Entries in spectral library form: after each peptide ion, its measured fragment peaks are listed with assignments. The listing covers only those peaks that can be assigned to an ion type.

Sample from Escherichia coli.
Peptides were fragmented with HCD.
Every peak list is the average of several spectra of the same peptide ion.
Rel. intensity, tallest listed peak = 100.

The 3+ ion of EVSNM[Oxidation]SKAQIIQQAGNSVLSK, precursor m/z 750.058
- mz:129.102 ab:9 [y1-H2O]
- mz:130.086 ab:4 [y1-NH3]
- mz:147.113 ab:8 [y1]
- mz:201.123 ab:3 [a2]
- mz:216.134 ab:4 [y2-H2O]
- mz:234.145 ab:21 [y2]
- mz:243.109 ab:100 [int(AGN)]
- mz:313.186 ab:6 [int(AQI)]
- mz:328.163 ab:3 [int(QQA)]
- mz:328.198 ab:12 [int(KAQ)]
- mz:347.230 ab:16 [y3]
- mz:446.300 ab:4 [y4]
- mz:507.264 ab:2 [y10-H2O++]
- mz:533.328 ab:5 [y5]
- mz:647.376 ab:2 [y6]
- mz:684.387 ab:4 [y13-H2O++]
- mz:684.880 ab:3 [y13-NH3++]
- mz:704.396 ab:18 [y7]
- mz:775.430 ab:18 [y8]
- mz:885.477 ab:4 [y9-H2O]
- mz:886.465 ab:9 [y9-NH3]
- mz:887.456 ab:4 [y9-NH3 M+1]
- mz:903.489 ab:14 [y9]
- mz:1013.533 ab:4 [y10-H2O]
- mz:1014.529 ab:16 [y10-NH3]
- mz:1031.548 ab:18 [y10]
- mz:1144.638 ab:19 [y11]
- mz:1257.704 ab:3 [y12]
Estimated probability: 99%